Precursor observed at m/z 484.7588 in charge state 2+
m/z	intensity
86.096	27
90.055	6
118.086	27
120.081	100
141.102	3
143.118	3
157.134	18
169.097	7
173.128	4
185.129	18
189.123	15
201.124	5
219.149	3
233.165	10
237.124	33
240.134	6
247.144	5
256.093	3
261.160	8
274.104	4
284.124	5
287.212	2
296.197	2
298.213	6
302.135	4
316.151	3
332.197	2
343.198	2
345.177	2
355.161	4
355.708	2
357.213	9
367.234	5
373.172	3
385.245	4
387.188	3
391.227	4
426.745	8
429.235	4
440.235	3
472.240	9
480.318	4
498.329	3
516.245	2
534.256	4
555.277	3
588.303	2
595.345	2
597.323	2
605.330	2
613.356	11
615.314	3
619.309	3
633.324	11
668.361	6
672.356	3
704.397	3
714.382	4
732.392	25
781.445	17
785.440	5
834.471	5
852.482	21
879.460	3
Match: FLASDVVFA
Posterior probability: 0.99
Alternatives: nothing close
PTMs: none
Calculated mass: 967.5015 Da
Error: +1.6 ppm
Source protein: Cell division control protein 45 homolog (CDC45, O75419)
Taxon: Homo sapiens
Neutral mass: 967.503 Da
Residues the ladder does not order: F1-L2, S4-D5
Peak annotations: immonium L/I 86.096, y1 90.055, immonium F 120.081, internal-VF-CO 219.149, a2 233.165, y2 237.124, internal-VF 247.144, internal-ASD-H2O 256.093, b2 261.160, internal-ASD 274.104, internal-SDV-H2O 284.124, internal-SDV 302.135, b3 332.197, internal-ASDV 373.172, internal-LASD 387.188, b5-H2O 516.245, b5 534.256, a6 605.330, b6-H2O 615.314, y6-H2O 619.309, b6 633.324, a7 704.397, b7-H2O 714.382, b7 732.392, b8 879.460
Looks chimeric with: ALLSLDPAAV, 2+, precursor 485.28. Ions: y1 118.086, b2 185.129, y2 189.123, b3 298.213, y4 357.213, b4 385.245, y5 472.240, b5 498.329, b6 613.356, y7 672.356, b8 781.445, y8 785.440, b9 852.482

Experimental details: Taxon: Homo sapiens. No protease digestion was performed before the peptides were measured. The mass spectrometer used was Orbitrap Fusion, with HCD as the fragmentation method.